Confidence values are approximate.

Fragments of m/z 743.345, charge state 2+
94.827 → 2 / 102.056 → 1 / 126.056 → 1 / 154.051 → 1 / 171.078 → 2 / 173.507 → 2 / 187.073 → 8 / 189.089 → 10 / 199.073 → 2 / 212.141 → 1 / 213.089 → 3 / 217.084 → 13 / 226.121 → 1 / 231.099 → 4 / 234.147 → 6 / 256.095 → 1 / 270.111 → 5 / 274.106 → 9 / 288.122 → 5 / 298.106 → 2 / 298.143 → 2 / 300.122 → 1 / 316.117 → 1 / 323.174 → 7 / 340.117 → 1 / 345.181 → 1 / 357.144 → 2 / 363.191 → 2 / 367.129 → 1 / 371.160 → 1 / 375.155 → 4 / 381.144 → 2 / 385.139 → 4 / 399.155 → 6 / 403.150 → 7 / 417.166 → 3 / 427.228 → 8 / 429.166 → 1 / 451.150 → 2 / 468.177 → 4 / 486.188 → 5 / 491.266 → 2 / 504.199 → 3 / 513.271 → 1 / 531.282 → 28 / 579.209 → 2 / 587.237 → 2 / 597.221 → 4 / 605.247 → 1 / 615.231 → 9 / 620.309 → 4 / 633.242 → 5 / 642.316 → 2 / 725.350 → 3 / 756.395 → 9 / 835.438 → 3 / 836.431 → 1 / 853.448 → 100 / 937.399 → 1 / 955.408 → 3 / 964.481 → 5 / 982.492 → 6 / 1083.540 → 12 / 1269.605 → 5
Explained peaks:
y2 +SK 234.15
y3 +E 363.19
y5 +PA 531.28
y7 +PQ 756.40
y8 +P 853.45
y8++ 427.23
y9 +E 982.49
y10 +T 1083.54
y12 +GE 1269.61
b2 +SE 217.08
b3 +G 274.11
b4 +E 403.15
b5 +T 504.20
b6 +E 633.24
b9 +PPQ 955.41
y3-H2O 345.18
y5-H2O 513.27
y6-NH3 642.32
y8-H2O 835.44
y9-H2O 964.48
b2-H2O 199.07
b3-H2O 256.10
b4-H2O 385.14
b5-H2O 486.19
b6-H2O 615.23
b9-H2O 937.40
a2 189.09
a4 375.16
a6 605.25
int. EG 187.07
int. ET-H2O 213.09
int. PQ 226.12
int. ET 231.10
int. GET-H2O 270.11
int. GET 288.12
int. EGE-H2O 298.11
int. PAE 298.14
int. EGE 316.12
int. PPQ 323.17
int. EGET 417.17
int. PPQPA 491.27
int. PPQPAE 620.31
E immonium 102.06
Interpretation: SEGETEPPQPAESK (almost certain, 99%)
PTMs: none; Formula: C61H96N16O27; Bond coverage: 9 of 13; Protein: Aromatic/aminoadipate aminotransferase 1 (ARO8, P53090); Protein's organism: Saccharomyces cerevisiae; Neutral mass: 1484.675 Da; Stretches of unproven order: S1-E2, P8-Q9, P10-A11, S13-K14

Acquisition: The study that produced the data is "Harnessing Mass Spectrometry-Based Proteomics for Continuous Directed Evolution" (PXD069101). The sample material stems from Saccharomyces cerevisiae. Yeast OrthoRep populations carrying the Arabidopsis methionine synthases AtMS1 or AtMS2 were continuously evolved under rising selenomethionine in methionine-free medium. Label-free untargeted proteomics compared evolved with unevolved (starter) populations of each enzyme to assess target enzyme abundance and host methionine metabolic adaptation. Experimental condition: method: nano C18 LC, Orbitrap Fusion DDA, label-free. Peptides were generated by digestion with trypsin. Dissociation method: HCD.